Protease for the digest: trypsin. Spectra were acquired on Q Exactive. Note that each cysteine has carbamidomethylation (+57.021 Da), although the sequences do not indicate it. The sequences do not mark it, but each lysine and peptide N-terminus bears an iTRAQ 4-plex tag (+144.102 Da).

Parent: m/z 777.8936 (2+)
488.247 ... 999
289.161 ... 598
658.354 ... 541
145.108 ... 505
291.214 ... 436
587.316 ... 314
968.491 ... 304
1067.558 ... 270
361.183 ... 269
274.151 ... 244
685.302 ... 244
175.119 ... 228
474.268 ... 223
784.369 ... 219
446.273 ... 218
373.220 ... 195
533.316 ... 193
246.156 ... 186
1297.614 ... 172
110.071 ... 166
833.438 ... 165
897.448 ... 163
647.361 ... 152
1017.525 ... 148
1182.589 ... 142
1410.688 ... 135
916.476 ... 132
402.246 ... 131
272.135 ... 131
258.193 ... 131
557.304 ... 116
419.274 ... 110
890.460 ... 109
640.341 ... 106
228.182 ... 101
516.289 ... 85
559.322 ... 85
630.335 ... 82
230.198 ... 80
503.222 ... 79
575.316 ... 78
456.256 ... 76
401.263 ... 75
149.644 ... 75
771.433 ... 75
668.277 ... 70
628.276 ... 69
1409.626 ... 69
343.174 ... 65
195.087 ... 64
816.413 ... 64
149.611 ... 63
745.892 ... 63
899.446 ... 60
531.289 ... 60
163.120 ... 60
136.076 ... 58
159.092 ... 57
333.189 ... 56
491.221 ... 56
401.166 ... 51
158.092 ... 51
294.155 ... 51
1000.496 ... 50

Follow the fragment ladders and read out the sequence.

Precursor m/z = 777.8936, charge = 2+, neutral mass = 1553.773 Da.

y ions read from the C-terminal end; the starting point is water plus a proton (19.018):
y1 175.119: +156.101 = R
y2 289.161: +114.042 = N
y4 491.221: +202.060 = possibly A + M, or D + S
y5 628.276: +137.055 = H
y6 685.302: +57.026 = G
y7 784.369: +99.067 = V
y8 897.448: +113.079 = L/I
y9 968.491: +71.043 = A
y10 1067.558: +99.067 = V
y11 1182.589: +115.031 = D
y12 1297.614: +115.025 = D
Step from the final y ion to the whole peptide (MH+): 257.17 = L/I with the terminal +144.10

b series, reading in from the N-terminus, initial value a proton (1.007):
b1 258.193: +257.186 = L/I with the terminal +144.10
b2 373.220: +115.027 = D
b3 488.247: +115.027 = D
b4 587.316: +99.069 = V
b5 658.354: +71.038 = A
b6 771.433: +113.079 = L/I

Sequence with mass gaps: LDDVALVGH<202.060>NR. Leu and Ile weigh the same, so both are written L.

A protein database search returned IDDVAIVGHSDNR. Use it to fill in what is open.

202.060 Da is SD, whose residues add up to 202.059.
Whole peptide: calculated 1553.792 Da, measured 1553.773.

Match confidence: very likely
What each peak is:
175.12 → y1
289.16 → y2
491.22 → y4
628.28 → y5
685.30 → y6
784.37 → y7
897.45 → y8
968.49 → y9
1067.56 → y10
1182.59 → y11
1297.61 → y12
258.19 → b1
373.22 → b2
488.25 → b3
587.32 → b4
658.35 → b5
771.43 → b6
158.09 → y1-NH3
272.14 → y2-NH3
668.28 → y6-NH3
640.34 → b5-H2O
230.20 → a1
559.32 → a4
195.09 → internal-GH
294.16 → internal-VGH
401.17 → internal-DDVA
110.07 → H immonium
145.11 → tag ion